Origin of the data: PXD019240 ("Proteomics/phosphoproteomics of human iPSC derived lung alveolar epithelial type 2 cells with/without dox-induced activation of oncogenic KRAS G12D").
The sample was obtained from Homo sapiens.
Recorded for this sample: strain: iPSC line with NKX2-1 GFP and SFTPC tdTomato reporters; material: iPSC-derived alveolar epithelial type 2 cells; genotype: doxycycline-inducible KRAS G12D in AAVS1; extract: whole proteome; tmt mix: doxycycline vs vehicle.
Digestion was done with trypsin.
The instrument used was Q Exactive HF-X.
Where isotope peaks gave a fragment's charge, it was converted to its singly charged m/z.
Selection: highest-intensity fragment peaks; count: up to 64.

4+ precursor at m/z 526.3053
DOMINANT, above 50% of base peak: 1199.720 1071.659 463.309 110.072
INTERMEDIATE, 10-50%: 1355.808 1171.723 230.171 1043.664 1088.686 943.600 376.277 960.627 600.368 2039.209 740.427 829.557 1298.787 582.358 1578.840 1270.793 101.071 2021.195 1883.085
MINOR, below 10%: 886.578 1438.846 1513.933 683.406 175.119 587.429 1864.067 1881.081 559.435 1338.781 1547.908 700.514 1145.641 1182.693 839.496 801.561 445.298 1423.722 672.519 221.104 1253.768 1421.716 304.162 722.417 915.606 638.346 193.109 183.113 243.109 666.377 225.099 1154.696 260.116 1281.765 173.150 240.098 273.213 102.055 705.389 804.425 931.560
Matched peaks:
y1 +K(tmt)	376.28
y2 +S	463.31
y3 +H	600.37
y5 +GM(ox)	804.43
b1 +(tmt)-K(tmt)	587.43
b2 +L	700.51
b3 +E	829.56
b4 +G	886.58
b5 +G	943.60
b6 +Q	1071.66
b7 +Q	1199.72
b8 +V	1298.79
b9 +G	1355.81
y2-18	445.30
y3-18	582.36
y4-64	683.41
y5-64	740.43
y6-64	839.50
b7-17	1182.69
b8-17	1281.77
b9-17	1338.78
b10-64	1438.85
a1	559.44
a2	672.52
a3	801.56
a5	915.61
a6	1043.66
a7	1171.72
a8	1270.79
int. HS	225.10
int. GGQ	243.11
imm. Q	101.07
imm. E	102.06
imm. H	110.07
whole tag	230.17
Leading candidate: (tmt)-K(tmt)LEGGQQVGM(ox)HSK(tmt) (99%)
PTMs: a TMT 6/10/11-plex tag on the N-terminus, a TMT 6/10/11-plex tag on K1, oxidation on M10 and a TMT 6/10/11-plex tag on K13 | Chemical formula: C82[13C]12H159N22[15N]3O26S | Error: -0.1 ppm | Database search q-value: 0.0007 | Taxon: Homo sapiens | Order not fixed by the main ion series: none